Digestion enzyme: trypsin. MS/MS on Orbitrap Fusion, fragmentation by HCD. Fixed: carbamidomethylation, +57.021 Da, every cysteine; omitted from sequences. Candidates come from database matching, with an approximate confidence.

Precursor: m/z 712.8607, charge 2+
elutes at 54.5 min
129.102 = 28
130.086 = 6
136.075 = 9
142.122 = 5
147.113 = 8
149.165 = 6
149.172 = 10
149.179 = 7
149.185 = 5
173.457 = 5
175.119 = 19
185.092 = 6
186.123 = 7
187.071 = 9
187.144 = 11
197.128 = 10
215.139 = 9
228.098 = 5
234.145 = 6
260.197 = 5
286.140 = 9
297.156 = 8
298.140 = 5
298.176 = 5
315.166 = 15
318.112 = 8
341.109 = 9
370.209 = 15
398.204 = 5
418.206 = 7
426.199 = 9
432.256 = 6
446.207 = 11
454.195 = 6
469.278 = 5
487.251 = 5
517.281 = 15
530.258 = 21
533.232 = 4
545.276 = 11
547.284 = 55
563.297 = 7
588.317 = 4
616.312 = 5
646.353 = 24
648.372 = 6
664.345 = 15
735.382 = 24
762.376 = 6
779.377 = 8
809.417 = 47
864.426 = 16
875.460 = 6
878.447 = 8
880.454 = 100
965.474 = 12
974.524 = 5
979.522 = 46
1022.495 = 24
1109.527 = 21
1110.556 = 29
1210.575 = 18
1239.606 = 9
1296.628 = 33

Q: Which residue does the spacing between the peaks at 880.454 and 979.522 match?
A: For a gap of 99.068, the match is valine (V), with residue mass 99.068.

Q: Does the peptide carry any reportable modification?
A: Modifications to report: none.

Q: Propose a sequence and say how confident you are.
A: KGEMVAYVPSTSR, probability 90%

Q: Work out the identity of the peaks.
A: [(175.119, "y1"), (547.284, "y5"), (646.353, "y6"), (809.417, "y7"), (880.454, "y8"), (979.522, "y9"), (1110.556, "y10"), (1239.606, "y11"), (1296.628, "y12"), (186.123, "b2"), (315.166, "b3"), (446.207, "b4"), (545.276, "b5"), (616.312, "b6"), (779.377, "b7"), (878.447, "b8"), (530.258, "y5-NH3"), (297.156, "b3-H2O"), (298.140, "b3-NH3"), (517.281, "a5"), (588.317, "a6"), (185.092, "int(PS)"), (187.071, "int(GE)"), (197.128, "int(VP)"), (286.140, "int(PST)"), (318.112, "int(GEM)"), (136.075, "Imm-Y")]

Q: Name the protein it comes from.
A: von Willebrand factor type A domain protein (HMPREF0397_0220, D5RAI5), residues 481 to 493.